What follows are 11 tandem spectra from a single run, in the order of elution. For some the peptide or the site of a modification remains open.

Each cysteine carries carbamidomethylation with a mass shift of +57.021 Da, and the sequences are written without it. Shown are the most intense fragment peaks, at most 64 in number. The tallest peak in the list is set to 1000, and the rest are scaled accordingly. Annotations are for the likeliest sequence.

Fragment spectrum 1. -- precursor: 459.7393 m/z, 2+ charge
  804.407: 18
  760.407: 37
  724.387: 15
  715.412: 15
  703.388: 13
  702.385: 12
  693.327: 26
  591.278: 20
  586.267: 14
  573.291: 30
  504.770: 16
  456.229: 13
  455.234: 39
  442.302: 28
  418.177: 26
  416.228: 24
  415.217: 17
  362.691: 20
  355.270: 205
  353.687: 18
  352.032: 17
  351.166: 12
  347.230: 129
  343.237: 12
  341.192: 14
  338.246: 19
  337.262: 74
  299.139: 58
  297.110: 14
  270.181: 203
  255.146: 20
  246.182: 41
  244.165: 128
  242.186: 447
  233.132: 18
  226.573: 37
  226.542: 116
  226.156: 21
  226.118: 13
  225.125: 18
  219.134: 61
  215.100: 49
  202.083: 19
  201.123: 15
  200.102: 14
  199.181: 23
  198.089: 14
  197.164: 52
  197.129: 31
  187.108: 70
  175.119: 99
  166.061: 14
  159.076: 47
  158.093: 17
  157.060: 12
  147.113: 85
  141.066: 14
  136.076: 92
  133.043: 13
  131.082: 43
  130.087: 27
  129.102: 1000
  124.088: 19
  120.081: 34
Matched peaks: 129.10: y1-H2O, 244.17: y2, 147.11: y1, 159.08: b2, 131.08: a2, 760.41: y7, 442.30: y4, 130.09: y1-NH3, 226.16: y2-H2O, 415.22: y8-H2O^2, 141.07: b2-H2O, 198.09: b3-H2O, 133.04: imm(C(cam)), 343.24: y3
Hits: {"ASGTCVVPK": 0.90}
Molecular formula: C38H67N11O13S
Precursor mass error: -0.0 ppm
Bonds covered: 5 of 8
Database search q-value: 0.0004
Source protein: Acyl-CoA hydrolase (Ferpe_0538, H9UAY3)
Measured neutral mass: 917.464 Da

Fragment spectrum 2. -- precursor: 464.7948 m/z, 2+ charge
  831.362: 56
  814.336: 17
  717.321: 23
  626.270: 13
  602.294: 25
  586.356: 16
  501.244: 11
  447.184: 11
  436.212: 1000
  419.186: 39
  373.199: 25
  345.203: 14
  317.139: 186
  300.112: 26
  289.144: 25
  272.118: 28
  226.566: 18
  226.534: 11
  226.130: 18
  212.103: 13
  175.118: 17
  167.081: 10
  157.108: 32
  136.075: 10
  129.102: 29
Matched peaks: 129.10: y1-H2O, 586.36: y5
Hits: {"TKLPTIQK": 0.60}
Measured neutral mass: 927.575 Da

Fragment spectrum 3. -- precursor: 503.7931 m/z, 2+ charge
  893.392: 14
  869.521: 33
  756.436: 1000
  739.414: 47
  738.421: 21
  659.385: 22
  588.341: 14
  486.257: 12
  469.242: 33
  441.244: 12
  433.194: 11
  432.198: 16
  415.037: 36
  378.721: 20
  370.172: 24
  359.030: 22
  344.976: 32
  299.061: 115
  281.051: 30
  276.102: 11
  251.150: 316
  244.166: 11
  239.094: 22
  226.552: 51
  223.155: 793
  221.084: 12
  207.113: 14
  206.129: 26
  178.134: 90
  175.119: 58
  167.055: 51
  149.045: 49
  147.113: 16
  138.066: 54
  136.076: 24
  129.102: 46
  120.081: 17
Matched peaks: 756.44: y7, 223.16: a2, 251.15: b2, 175.12: y1, 739.41: y7-NH3, 869.52: y8, 469.24: int(PASNV), 370.17: int(PASN), 659.39: y6, 738.42: y7-H2O, 378.72: y7^2, 588.34: y5
Hits: {"HIPASNVLR": 0.99}
Molecular formula: C44H75N15O12
Precursor mass error: -0.3 ppm
Bonds covered: 5 of 8
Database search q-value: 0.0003
Source protein: Phosphomannomutase (Ferpe_1295, H9UCY0)
Measured neutral mass: 1005.572 Da

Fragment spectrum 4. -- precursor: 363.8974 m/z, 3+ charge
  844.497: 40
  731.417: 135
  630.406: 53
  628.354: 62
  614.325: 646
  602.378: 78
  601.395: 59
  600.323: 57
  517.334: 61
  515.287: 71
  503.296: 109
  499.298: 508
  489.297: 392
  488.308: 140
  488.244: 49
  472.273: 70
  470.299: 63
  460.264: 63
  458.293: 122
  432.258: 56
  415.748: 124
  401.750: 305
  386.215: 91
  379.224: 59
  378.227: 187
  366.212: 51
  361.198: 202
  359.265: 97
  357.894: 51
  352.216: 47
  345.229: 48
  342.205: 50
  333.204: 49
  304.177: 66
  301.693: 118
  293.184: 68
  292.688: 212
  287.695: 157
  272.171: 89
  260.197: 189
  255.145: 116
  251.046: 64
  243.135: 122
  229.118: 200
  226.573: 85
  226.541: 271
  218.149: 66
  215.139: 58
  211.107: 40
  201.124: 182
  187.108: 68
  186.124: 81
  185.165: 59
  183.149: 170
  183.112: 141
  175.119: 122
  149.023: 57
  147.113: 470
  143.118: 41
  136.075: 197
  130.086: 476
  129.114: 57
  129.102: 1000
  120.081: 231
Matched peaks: 129.10: y1-H2O, 130.09: y1-NH3, 147.11: y1, 489.30: b4, 120.08: imm(F), 292.69: b5-H2O^2, 361.20: b3, 260.20: y2, 488.31: y4, 731.42: b6, 415.75: b7^2, 301.69: b5^2, 359.27: y3, 602.38: b5, 304.18: b2, 470.30: y4-H2O, 601.40: y5, 129.11: a1, 357.89: precursor-H2O^3, 366.21: b6^2, 342.21: int(LEV), 333.20: a3
Hits: {"RFGKLEVLK": 0.99}
Molecular formula: C51H88N14O12
Precursor mass error: -0.2 ppm
Bonds covered: 7 of 8
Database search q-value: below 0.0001
Source protein: Amino acid ABC transporter ATP-binding protein, PAAT family (Ferpe_1206, H9UCQ1)
Measured neutral mass: 1088.670 Da

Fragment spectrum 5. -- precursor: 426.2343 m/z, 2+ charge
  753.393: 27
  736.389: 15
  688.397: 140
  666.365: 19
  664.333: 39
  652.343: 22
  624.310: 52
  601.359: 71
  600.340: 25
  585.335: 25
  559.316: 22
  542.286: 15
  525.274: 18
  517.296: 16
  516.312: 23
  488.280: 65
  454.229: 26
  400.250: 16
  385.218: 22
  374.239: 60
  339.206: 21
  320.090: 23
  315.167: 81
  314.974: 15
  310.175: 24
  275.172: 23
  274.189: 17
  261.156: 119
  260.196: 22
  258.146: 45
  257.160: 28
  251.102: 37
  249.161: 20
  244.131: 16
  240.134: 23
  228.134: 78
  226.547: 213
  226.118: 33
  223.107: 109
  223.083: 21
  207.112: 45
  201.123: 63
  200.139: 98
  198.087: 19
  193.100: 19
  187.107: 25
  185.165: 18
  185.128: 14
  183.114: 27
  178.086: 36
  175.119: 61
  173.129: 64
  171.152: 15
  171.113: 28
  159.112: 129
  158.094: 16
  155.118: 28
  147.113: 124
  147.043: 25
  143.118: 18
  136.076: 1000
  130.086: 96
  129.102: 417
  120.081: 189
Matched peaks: 136.08: imm(Y), 129.10: y1-H2O, 688.40: y6, 147.11: y1, 261.16: y2, 223.11: a2, 200.14: int(IN-CO), 130.09: y1-NH3, 315.17: int(SIN), 228.13: int(IN), 601.36: y5, 488.28: y4, 173.13: int(SI-CO), 201.12: int(SI), 374.24: y3, 251.10: b2, 183.11: int(SI-H2O), 244.13: y2-NH3
Hits: {"YSININK": 0.99}
Molecular formula: C38H62N10O12
Precursor mass error: -1.0 ppm
Bonds covered: 6 of 6
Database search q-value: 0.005
Source protein: Type-2 restriction enzyme (Ferpe_1710, H9UE23)
Measured neutral mass: 850.454 Da

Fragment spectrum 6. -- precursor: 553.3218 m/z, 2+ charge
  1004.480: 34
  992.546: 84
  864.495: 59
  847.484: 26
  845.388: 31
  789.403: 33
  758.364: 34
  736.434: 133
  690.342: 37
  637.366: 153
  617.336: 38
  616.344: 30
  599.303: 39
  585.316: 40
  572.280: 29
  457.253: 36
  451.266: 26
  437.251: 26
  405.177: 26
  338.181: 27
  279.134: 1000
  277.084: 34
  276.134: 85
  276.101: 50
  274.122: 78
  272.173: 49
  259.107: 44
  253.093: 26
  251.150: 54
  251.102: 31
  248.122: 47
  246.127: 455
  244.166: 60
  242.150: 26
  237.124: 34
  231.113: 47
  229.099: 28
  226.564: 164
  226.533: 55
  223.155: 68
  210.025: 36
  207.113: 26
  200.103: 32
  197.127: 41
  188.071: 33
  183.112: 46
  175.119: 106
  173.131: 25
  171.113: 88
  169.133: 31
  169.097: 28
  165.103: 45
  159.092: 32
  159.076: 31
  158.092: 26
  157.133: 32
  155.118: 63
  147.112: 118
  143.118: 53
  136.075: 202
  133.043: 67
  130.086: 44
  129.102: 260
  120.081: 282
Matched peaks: 136.08: imm(Y), 637.37: y5, 736.43: y6, 175.12: y1, 171.11: b2, 992.55: y9, 864.50: y7, 143.12: a2, 338.18: y2, 242.15: b3, 451.27: b5-H2O, 158.09: y1-NH3, 437.25: y3
Hits: {"LGAQVTVVYR": 0.99}
Molecular formula: C50H84N14O14
Precursor mass error: -0.1 ppm
Bonds covered: 8 of 9
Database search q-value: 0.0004
Source protein: NADPH-dependent glutamate synthase, homotetrameric (Ferpe_0435, H9UAN2)
Measured neutral mass: 1104.629 Da

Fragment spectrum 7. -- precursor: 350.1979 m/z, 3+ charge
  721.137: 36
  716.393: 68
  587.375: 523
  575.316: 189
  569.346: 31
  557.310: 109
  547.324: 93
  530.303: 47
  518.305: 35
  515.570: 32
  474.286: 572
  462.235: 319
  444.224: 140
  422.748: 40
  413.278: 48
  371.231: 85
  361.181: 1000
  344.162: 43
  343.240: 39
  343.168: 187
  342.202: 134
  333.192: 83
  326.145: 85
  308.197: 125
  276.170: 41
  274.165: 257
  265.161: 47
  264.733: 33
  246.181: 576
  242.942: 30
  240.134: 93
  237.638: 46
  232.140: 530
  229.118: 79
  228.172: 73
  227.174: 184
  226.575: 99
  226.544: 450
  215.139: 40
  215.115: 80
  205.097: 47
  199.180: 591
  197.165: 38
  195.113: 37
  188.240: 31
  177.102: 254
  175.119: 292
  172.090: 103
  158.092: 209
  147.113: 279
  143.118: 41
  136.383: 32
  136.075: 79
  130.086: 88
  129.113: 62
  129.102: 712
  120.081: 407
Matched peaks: 361.18: y3, 199.18: int(IL-CO), 232.14: y2, 120.08: imm(F), 462.24: b4, 175.12: y1, 177.10: a2, 158.09: y1-NH3, 575.32: b5, 227.17: int(IL), 444.22: b4-H2O, 557.31: b5-H2O, 172.09: y3-H2O^2, 547.32: a5, 371.23: int(KEI), 333.19: b3, 215.12: y2-NH3, 716.39: y6, 129.11: imm(R), 205.10: b2, 237.64: y4^2, 276.17: int(FK), 422.75: y7^2
Hits: {"GFKEILEGR": 0.99}
Molecular formula: C47H77N13O14
Precursor mass error: +0.5 ppm
Bonds covered: 7 of 8
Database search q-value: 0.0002
Source protein: ATP synthase subunit beta (atpD, H9UB85)
Measured neutral mass: 1047.572 Da

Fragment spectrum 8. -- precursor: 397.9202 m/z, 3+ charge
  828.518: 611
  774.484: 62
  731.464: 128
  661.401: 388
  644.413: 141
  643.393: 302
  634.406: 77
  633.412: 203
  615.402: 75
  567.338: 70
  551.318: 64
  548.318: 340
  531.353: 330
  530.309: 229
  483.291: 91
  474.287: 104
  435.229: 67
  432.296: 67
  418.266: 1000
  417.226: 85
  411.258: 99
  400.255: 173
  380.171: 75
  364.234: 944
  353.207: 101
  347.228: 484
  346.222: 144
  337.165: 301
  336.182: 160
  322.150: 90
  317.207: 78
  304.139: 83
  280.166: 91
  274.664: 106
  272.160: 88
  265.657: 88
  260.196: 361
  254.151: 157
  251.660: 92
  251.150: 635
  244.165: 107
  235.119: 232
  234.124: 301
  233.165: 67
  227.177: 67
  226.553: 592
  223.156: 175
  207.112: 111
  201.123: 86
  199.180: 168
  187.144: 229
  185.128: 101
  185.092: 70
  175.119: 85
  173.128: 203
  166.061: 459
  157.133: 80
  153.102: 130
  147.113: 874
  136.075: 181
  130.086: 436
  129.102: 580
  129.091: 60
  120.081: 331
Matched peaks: 418.27: y4, 364.23: b3, 147.11: y1, 251.15: int(IH), 828.52: y8, 129.10: y1-H2O, 347.23: y3, 130.09: y1-NH3, 661.40: b6, 260.20: y2, 548.32: b5, 531.35: y5, 643.39: b6-H2O, 235.12: int(HP), 530.31: b5-H2O, 633.41: a6, 223.16: int(IH-CO), 400.26: y4-H2O, 199.18: a2, 254.15: int(LAS-H2O), 346.22: b3-H2O, 731.46: y7, 274.66: b5^2, 474.29: y9-H2O^2, 185.13: int(LA), 411.26: int(PSLL), 483.29: y9^2, 322.15: int(HPS), 265.66: b5-H2O^2, 272.16: int(LAS), 201.12: y4-NH3^2, 304.14: int(HPS-H2O), 157.13: int(LA-CO), 185.09: int(PS), 227.18: b2, 774.48: b7
Hits: {"LIHPSLLASIK": 0.99}
Molecular formula: C56H98N14O14
Precursor mass error: +0.1 ppm
Bonds covered: 9 of 10
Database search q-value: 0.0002
Source protein: DUF4416 family protein (Ferpe_1653, H9UDW8)
Measured neutral mass: 1190.739 Da

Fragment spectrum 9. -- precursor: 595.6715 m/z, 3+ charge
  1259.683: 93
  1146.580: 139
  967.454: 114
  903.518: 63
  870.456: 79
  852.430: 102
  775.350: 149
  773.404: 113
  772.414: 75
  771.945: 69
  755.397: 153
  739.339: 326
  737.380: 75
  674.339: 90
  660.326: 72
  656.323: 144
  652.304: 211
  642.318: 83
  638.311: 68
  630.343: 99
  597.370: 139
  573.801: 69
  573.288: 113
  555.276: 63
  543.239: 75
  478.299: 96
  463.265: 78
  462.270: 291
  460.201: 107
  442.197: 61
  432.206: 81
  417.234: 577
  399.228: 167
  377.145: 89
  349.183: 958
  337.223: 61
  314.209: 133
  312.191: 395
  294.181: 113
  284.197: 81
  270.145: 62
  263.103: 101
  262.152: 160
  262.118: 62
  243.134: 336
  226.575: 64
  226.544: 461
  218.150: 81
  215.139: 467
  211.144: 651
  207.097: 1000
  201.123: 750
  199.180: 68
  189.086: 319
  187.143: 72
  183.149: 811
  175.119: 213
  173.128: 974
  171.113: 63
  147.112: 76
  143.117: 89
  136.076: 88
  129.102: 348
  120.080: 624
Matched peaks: 201.12: y2-NH3, 215.14: a2, 129.10: y1-H2O, 243.13: b2, 1146.58: y10, 314.21: y6-H2O^2, 630.34: y11^2, 1259.68: y11, 218.15: y2, 147.11: y1, 573.80: y10^2, 771.95: y14^2, 903.52: y8
Hits: {"IELGILNEEELKSVAK": 0.90}
Molecular formula: C79H137N19O27
Precursor mass error: -0.3 ppm
Bonds covered: 6 of 15
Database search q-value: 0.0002
Source protein: tRNA threonylcarbamoyladenosine biosynthesis protein TsaE (Ferpe_0207, H9UA15)
Measured neutral mass: 1783.993 Da

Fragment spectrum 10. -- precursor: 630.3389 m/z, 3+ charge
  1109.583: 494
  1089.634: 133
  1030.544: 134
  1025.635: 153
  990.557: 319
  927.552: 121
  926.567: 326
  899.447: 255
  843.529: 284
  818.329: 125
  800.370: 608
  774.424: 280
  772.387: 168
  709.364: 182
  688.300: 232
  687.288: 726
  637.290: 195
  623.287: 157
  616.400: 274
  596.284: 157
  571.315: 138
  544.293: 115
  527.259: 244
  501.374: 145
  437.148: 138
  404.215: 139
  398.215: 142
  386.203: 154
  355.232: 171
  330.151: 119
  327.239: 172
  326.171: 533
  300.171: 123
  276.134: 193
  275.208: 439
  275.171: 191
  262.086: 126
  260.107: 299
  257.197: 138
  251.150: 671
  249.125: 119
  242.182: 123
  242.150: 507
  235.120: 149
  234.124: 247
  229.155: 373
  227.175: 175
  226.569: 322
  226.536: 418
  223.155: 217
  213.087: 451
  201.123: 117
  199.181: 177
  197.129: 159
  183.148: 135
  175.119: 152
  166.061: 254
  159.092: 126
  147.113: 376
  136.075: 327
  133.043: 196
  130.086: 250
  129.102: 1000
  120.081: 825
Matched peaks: 129.10: y1-H2O, 120.08: imm(F), 687.29: b5, 251.15: b2, 800.37: b6, 275.21: y2, 147.11: y1, 926.57: y8-CH4SO, 990.56: y8, 843.53: y7, 616.40: y5, 899.45: b7, 130.09: y1-NH3, 527.26: b4, 223.16: a2, 133.04: imm(C(cam)), 1025.64: y9-CH4SO, 501.37: y4, 398.22: b3, 257.20: y2-H2O, 437.15: int(FEC), 1089.63: y9
Hits: {"LHFECIVM[+15.9949]NLDLLKK": 0.99}
Molecular formula: C85H141N21O23S2
Precursor mass error: -0.1 ppm
Bonds covered: 11 of 14
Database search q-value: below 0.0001
Source protein: ABC-type sugar transport system, periplasmic component (Ferpe_0448, H9UAP5)
Measured neutral mass: 1887.995 Da

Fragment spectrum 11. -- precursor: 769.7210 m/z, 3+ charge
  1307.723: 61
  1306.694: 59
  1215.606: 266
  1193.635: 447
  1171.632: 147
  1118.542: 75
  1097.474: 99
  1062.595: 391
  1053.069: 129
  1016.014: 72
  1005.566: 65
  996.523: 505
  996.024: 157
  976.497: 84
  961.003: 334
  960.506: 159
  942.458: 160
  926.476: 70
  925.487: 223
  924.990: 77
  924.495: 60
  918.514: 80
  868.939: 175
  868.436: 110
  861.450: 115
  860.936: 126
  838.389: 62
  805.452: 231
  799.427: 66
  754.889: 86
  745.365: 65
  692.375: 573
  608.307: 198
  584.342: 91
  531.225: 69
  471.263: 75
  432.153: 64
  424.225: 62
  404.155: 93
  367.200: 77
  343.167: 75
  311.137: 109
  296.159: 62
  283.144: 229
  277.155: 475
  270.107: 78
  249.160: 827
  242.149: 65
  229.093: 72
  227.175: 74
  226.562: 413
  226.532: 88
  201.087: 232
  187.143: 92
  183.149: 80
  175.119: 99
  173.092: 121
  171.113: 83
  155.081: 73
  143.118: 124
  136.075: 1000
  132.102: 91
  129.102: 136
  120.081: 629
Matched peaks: 136.08: imm(Y), 249.16: a2, 120.08: imm(F), 692.38: y5, 277.16: b2, 1193.64: y10, 1062.60: y9, 805.45: y6, 283.14: int(YF-CO), 942.46: y16^2, 129.10: y1-H2O, 860.94: y15^2, 311.14: int(YF), 1097.47: b9-NH3, 227.18: int(IL), 229.09: int(NN), 1016.01: y17^2, 1005.57: y8, 424.23: b3, 1306.69: y11
Hits: {"LYFYADNNIMGSILPYREK": 0.99}
Molecular formula: C107H159N25O30S
Precursor mass error: +0.3 ppm
Bonds covered: 9 of 18
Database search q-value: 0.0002
Source protein: Polymerase/histidinol phosphatase N-terminal domain-containing protein (Ferpe_0423, H9UAM0)
Measured neutral mass: 2306.141 Da

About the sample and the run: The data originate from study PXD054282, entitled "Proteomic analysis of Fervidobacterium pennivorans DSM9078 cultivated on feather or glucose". Taxon: Fervidobacterium pennivorans DSM 9078. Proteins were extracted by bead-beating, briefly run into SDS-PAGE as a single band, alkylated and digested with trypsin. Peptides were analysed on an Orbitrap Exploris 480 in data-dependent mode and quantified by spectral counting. Proteolysis was carried out with trypsin. Measured on Orbitrap Exploris 480.